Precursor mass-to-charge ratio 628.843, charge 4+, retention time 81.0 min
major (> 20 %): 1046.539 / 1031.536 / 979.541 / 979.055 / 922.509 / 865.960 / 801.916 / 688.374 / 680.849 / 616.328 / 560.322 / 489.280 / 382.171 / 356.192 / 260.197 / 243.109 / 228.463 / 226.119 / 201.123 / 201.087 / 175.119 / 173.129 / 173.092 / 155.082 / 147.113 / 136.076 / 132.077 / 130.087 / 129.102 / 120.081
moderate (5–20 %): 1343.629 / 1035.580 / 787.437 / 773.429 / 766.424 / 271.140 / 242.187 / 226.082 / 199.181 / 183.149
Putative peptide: AENQILLKEIESLEEERLDLK (confidence 0.99)
Mods: none
Elemental formula: C109H186N28O39
Bonds covered: 11 of 20
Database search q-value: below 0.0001
Peak labels: a(2) at 173.092, y(1)-H2O at 129.102, y(2) at 260.197, y(1) at 147.113, b(2) at 201.087, y(14)(2+) at 865.960, y(11)(2+) at 680.849, y(13)(2+) at 801.916, y(8) at 1031.536, y(1)-NH3 at 130.087, y(16)(2+) at 979.055, y(15)(2+) at 922.509, internal NQI at 356.192, y(10)(2+) at 616.328, y(2)-H2O at 242.187, y(17)(2+) at 1035.580

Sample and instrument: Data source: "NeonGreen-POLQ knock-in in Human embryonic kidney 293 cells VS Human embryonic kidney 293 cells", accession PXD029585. organism=Homo sapiens. Conditions of this sample: strain: HEK-293T; material: nuclear extract; extract: mNeonGreen-Trap immunoprecipitation. Digestion protease: trypsin. Tandem mass spectra were obtained on Orbitrap Exploris 480 by means of HCD fragmentation.